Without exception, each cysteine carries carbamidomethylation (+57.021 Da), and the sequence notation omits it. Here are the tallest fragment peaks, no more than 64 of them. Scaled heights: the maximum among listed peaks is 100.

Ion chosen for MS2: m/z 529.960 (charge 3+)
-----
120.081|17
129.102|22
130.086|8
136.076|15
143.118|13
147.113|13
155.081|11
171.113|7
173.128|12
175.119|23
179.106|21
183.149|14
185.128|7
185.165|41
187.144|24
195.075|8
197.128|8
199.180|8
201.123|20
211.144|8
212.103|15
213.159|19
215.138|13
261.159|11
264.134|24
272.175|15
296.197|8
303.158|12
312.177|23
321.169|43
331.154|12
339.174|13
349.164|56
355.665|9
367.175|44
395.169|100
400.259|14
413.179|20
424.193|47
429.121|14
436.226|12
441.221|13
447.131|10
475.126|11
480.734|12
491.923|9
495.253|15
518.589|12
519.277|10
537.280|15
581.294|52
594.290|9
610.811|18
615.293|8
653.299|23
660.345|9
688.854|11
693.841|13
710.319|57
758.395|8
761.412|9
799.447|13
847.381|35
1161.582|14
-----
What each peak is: 129.10 -> y1-H2O+, 130.09 -> y1-NH3+, 147.11 -> y1+, 185.17 -> a2+, 213.16 -> b2+, 296.20 -> b3-H2O+, 581.29 -> y10++, 615.29 -> y5+, 1161.58 -> y10+
Assignment: VLTLPLQAHHAMEK (prob. 90%)
Modifications: none; Explained intensity: 15%; From protein: Adiponectin receptor protein 1 (ADIPOR1, Q96A54); Location: 66-79; Taxon: Homo sapiens; Precursor neutral mass: 1586.858 Da; Order taken from the database: V1-L2, T3-L4, P5-H9, H10-E13
Further peaks fit a co-eluting peptide: NPGVFLIHGPDEHR [z=3] - 175.12 -> y1+, 212.10 -> b2+, 312.18 -> y2+, 441.22 -> y3+, 653.30 -> y5+, 710.32 -> y6+, 847.38 -> y7+

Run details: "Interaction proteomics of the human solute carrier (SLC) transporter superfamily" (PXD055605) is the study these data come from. Biological source: Homo sapiens. Sample details: strain: HEK 293 Jump In T-REx; material: cells; genotype: overexpression of strep-HA-tagged SLC15A3; treatment: doxycycline induction; dose: 1 µg/mL doxycycline; time: 24 h induction; medium: high-glucose DMEM with 10% FBS; extract: StrepTactin affinity purification. Protein cleavage by trypsin. Instrument and fragmentation method: Q Exactive, HCD.